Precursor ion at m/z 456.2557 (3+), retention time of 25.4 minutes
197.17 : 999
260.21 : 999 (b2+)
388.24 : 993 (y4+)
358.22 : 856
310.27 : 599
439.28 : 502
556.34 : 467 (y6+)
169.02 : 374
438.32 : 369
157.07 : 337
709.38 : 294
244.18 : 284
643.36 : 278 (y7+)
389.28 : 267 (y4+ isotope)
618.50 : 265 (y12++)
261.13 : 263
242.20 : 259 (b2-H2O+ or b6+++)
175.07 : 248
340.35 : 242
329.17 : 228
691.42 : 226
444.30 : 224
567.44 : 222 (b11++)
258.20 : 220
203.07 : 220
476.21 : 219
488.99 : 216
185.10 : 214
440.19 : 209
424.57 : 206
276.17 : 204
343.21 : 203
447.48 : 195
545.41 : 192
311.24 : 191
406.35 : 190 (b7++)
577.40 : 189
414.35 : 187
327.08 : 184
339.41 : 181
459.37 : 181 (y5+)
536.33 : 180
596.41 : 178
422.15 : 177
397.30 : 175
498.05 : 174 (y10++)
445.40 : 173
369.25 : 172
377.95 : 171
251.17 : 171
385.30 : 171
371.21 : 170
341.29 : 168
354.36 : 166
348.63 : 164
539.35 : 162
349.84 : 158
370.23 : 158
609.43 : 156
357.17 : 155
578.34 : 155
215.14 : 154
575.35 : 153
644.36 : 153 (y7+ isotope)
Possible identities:
- MKLHTLSPAPGSK (99%)
Formula: C60H103N17O17S | Monoisotopic mass: 1365.7439 Da | Bonds covered: 8 of 12 | Order taken from the database: H4-L6, P10-G11, S12-K13

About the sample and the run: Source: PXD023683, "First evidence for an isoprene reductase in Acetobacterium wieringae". Sample details: organism: enrichment culture (Acetobacterium wieringae and Comamonas sp.); material: cells; medium: H2/bicarbonate minimal medium; treatment: no isoprene; time: 10 days. The digest was prepared with trypsin. The mass spectrometer used was Orbitrap Fusion Lumos, with HCD as the fragmentation method. Fragment tolerance: 0.5 m/z.